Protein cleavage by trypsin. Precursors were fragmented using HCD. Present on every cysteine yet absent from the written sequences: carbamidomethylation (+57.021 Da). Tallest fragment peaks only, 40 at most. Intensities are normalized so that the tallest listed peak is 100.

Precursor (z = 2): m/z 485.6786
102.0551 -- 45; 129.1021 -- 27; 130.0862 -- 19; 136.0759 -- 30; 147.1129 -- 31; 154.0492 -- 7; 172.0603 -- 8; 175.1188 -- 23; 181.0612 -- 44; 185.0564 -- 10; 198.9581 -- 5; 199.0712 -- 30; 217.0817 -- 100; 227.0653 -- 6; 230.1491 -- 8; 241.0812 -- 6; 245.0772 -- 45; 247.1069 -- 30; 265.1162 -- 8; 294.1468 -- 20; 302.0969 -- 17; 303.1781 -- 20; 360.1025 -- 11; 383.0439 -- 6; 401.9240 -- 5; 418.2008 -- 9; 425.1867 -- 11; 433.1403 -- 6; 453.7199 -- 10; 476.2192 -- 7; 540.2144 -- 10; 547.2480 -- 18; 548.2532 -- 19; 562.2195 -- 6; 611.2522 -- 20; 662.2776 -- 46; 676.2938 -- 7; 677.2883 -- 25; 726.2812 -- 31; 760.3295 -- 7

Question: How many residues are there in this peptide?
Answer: Peptide length = 8 residues.

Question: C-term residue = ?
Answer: K = lysine.

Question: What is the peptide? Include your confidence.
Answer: DEDADMM(+15.99)K
Probability correct: 90%
Other contenders: DEDADM(+15.99)MK, 5%
Same sequence; the site is what is uncertain.

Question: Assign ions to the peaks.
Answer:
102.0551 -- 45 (imm E); 129.1021 -- 27 (y1-H2O); 130.0862 -- 19 (y1-NH3); 136.0759 -- 30 (?); 147.1129 -- 31 (y1); 154.0492 -- 7 (?); 172.0603 -- 8 (?); 175.1188 -- 23 (?); 181.0612 -- 44 (?); 185.0564 -- 10 (?); 198.9581 -- 5 (?); 199.0712 -- 30 (?); 217.0817 -- 100 (a2); 227.0653 -- 6 (b2-H2O); 230.1491 -- 8 (y2-CH4SO); 241.0812 -- 6 (?); 245.0772 -- 45 (b2); 247.1069 -- 30 (?); 265.1162 -- 8 (?); 294.1468 -- 20 (y2); 302.0969 -- 17 (int. DAD); 303.1781 -- 20 (?); 360.1025 -- 11 (b3); 383.0439 -- 6 (?); 401.9240 -- 5 (?); 418.2008 -- 9 (?); 425.1867 -- 11 (y3); 433.1403 -- 6 (int. DADM); 453.7199 -- 10 (?); 476.2192 -- 7 (y4-CH4SO); 540.2144 -- 10 (y4); 547.2480 -- 18 (?); 548.2532 -- 19 (?); 562.2195 -- 6 (?); 611.2522 -- 20 (y5); 662.2776 -- 46 (y6-CH4SO); 676.2938 -- 7 (?); 677.2883 -- 25 (?); 726.2812 -- 31 (y6); 760.3295 -- 7 (?)

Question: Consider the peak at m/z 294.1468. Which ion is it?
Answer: The signal at m/z 294.1468 is annotated y2: the last 2 residues (MK), charge 1+.

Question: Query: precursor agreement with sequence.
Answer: Calc. m/z 485.6783, error +0.7 ppm.